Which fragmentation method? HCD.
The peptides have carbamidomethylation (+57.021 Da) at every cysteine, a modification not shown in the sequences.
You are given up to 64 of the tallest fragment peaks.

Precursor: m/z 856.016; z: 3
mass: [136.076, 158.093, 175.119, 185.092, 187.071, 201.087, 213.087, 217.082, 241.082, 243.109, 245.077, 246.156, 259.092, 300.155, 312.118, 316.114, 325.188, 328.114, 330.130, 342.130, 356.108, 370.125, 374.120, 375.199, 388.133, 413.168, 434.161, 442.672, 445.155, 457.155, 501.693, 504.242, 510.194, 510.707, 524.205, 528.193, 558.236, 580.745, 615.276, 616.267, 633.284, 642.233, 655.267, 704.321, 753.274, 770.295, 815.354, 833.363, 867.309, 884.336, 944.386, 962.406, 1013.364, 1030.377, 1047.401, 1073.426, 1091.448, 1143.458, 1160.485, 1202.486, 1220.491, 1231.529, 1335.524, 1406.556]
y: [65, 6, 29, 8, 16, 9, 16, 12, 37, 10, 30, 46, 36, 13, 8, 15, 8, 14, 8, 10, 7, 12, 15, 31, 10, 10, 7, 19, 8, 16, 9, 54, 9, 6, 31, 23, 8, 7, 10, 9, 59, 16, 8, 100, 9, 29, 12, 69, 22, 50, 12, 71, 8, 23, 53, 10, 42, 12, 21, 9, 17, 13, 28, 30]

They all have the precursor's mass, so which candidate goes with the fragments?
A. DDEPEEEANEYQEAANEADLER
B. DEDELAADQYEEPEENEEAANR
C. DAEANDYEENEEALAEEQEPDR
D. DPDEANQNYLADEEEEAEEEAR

D (DPDEANQNYLADEEEEAEEEAR).

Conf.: probable, 95%
Peaks accounted for:
* 136.076 = imm Y
* 158.093 = y1-17
* 175.119 = y1
* 185.092 = a2
* 187.071 = AD internal
* 201.087 = EA internal
* 213.087 = b2
* 217.082 = DE-28 internal
* 241.082 = EE-18 internal
* 243.109 = NQ internal
* 245.077 = DE internal
* 246.156 = y2
* 259.092 = EE internal
* 300.155 = LAD internal
* 312.118 = EEA-18 internal
* 316.114 = DEA internal
* 328.114 = b3
* 330.130 = EEA internal
* 342.130 = PDE internal
* 356.108 = DEE-18 internal
* 370.125 = EEE-18 internal
* 374.120 = DEE internal
* 375.199 = y3
* 388.133 = EEE internal
* 413.168 = PDEA internal
* 445.155 = ADEE internal
* 457.155 = b4
* 504.242 = y4
* 528.193 = b5
* 615.276 = y5-18
* 633.284 = y5
* 642.233 = b6
* 655.267 = PDEANQ internal
* 704.321 = y6
* 753.274 = b7-17
* 770.295 = b7
* 815.354 = y7-18
* 833.363 = y7
* 867.309 = b8-17
* 884.336 = b8
* 962.406 = y8
* 1030.377 = b9-17
* 1047.401 = b9
* 1091.448 = y9
* 1143.458 = b10-17
* 1160.485 = b10
* 1202.486 = y10-18
* 1220.491 = y10
* 1231.529 = b11
* 1335.524 = y11
* 1406.556 = y12